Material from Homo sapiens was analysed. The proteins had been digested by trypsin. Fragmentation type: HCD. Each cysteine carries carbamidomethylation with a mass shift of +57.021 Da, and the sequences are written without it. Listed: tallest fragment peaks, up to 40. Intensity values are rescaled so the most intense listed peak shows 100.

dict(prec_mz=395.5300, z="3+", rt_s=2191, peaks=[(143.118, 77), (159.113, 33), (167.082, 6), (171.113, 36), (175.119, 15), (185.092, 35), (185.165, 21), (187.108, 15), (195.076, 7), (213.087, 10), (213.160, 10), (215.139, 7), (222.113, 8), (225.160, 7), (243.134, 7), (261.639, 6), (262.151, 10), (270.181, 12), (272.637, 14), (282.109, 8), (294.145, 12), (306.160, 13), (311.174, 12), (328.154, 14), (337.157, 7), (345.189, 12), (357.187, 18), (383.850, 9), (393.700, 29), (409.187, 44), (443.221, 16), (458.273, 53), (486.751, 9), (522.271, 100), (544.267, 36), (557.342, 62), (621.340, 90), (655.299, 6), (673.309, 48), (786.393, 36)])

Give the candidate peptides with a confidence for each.
1) DPSVIETHMR: 99%

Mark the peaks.
175.119 -> y1; 306.160 -> y2; 443.221 -> y3; 222.113 -> y3²⁺; 544.267 -> y4; 272.637 -> y4²⁺; 673.309 -> y5; 337.157 -> y5²⁺; 786.393 -> y6; 393.700 -> y6²⁺; 486.751 -> y8²⁺; 357.187 -> y9³⁺; 213.087 -> b2; 655.299 -> y5-H2O; 328.154 -> y5-H2O²⁺; 195.076 -> b2-H2O; 282.109 -> b3-H2O; 185.092 -> a2